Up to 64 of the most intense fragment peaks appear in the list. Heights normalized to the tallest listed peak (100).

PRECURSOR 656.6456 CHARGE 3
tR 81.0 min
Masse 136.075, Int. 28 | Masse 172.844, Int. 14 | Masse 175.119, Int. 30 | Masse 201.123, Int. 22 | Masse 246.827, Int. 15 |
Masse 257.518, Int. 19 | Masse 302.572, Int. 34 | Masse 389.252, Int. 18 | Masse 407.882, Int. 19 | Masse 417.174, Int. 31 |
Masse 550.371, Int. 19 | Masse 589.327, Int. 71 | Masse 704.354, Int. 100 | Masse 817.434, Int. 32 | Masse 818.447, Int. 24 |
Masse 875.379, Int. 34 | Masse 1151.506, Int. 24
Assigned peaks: y1 175.119; y3 389.252; internal PGFD 417.174; y5 589.327; y6 704.354; y7 817.434; b8-18 875.379; b10 1151.506
Suggested sequence: FPGFDIESEELDAETLR, probable
Modified residues: none | Bond coverage: 5 of 16 | Source protein: Large ribosomal subunit protein uL18 C-terminal eukaryotes domain-containing protein (ASPBRDRAFT_205847, A0A1L9UQ42)

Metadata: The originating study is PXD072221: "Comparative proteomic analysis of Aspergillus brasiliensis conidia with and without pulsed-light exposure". In terms of species, the sample is from Aspergillus brasiliensis CBS 101740. The sample: strain: CBS 101740; material: conidia; treatment: untreated control; dose: 0 J/cm2. Peptides were generated by digestion with trypsin. Measurements were performed with Q Exactive HF as the instrument.